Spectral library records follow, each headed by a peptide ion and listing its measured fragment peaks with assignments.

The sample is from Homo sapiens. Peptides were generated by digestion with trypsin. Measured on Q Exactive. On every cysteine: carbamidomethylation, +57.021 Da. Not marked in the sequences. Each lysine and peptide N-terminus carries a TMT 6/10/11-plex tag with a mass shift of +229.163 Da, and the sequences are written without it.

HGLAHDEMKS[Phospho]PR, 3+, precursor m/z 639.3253
- 110.071 (65) [immonium H]
- 112.086 (10) [immonium R-NH3]
- 115.086 (6)
- 116.070 (4)
- 155.126 (11)
- 156.123 (9)
- 157.109 (4) [y1-H2O]
- 167.082 (4)
- 173.149 (16)
- 175.119 (28) [y1]
- 175.156 (4)
- 186.152 (6)
- 188.159 (6)
- 195.087 (6)
- 212.139 (4)
- 225.097 (5)
- 230.170 (100) [intact tag]
- 244.163 (11)
- 248.180 (20)
- 253.093 (4)
- 272.171 (30) [y2]
- 317.203 (5)
- 338.531 (4)
- 339.233 (8) [a1]
- 348.693 (7)
- 359.222 (4)
- 367.228 (5) [b1]
- 376.276 (12)
- 385.217 (10)
- 386.697 (5)
- 397.757 (10)
- 409.244 (17)
- 424.250 (11) [b2]
- 453.262 (4)
- 470.292 (6)
- 473.328 (6)
- 479.771 (14) [y6-H3PO4^2+]
- 487.320 (10)
- 513.337 (7)
- 537.334 (11) [b3]
- 548.967 (6)
- 570.662 (4)
- 572.413 (5)
- 580.986 (4)
- 583.376 (10)
- 586.992 (4)
- 587.318 (10)
- 595.105 (6)
- 595.319 (5)
- 600.997 (7)
- 606.668 (7) [precursor-H3PO4^3+]
- 607.001 (18)
- 608.371 (8) [b4]
- 613.010 (5)
- 617.405 (4)
- 660.345 (20)
- 689.376 (4)
- 696.375 (5)
- 697.344 (4)
- 735.390 (5)
- 745.432 (6) [b5]
- 832.939 (5)
- 860.456 (7) [b6]
- 1086.423 (4)
P(correct): 99%

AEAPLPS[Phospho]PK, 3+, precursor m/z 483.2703
- 111.092 (3)
- 136.075 (1)
- 139.086 (5)
- 157.097 (3)
- 167.081 (39)
- 173.149 (4)
- 175.118 (2)
- 175.156 (2)
- 183.149 (2)
- 185.091 (2)
- 186.152 (3)
- 188.159 (2)
- 193.639 (1)
- 195.076 (4)
- 229.166 (2)
- 230.170 (44) [intact tag]
- 236.159 (2)
- 237.063 (6) [PS[Phospho]-CO internal]
- 237.167 (7) [y2^2+]
- 248.180 (2)
- 261.665 (1)
- 265.058 (12) [PS[Phospho] internal]
- 273.212 (12) [a1]
- 281.113 (3)
- 285.675 (6)
- 301.207 (21) [b1]
- 313.244 (2)
- 318.212 (1)
- 318.233 (1)
- 320.204 (2) [y4-H3PO4^2+]
- 330.270 (2)
- 344.249 (2)
- 364.752 (2)
- 369.192 (3) [y4^2+]
- 375.272 (1)
- 376.275 (49) [y1]
- 386.258 (3)
- 402.254 (18) [a2]
- 429.243 (3)
- 430.249 (67) [b2]
- 450.616 (2)
- 457.296 (2)
- 471.276 (2)
- 472.325 (1)
- 473.291 (23) [a3]
- 473.328 (54) [y2]
- 485.289 (1)
- 500.282 (4)
- 501.286 (100) [b3]
- 505.317 (2)
- 524.338 (3)
- 527.337 (3)
- 540.333 (1)
- 542.349 (12) [y3-H3PO4]
- 552.334 (2)
- 554.350 (4)
- 560.360 (2)
- 569.342 (3)
- 570.344 (91) [a4]
- 598.338 (29) [b4]
- 639.401 (6) [y4-H3PO4]
- 657.413 (1)
- 683.427 (18) [a5]
- 711.422 (12) [b5]
P(correct): 99%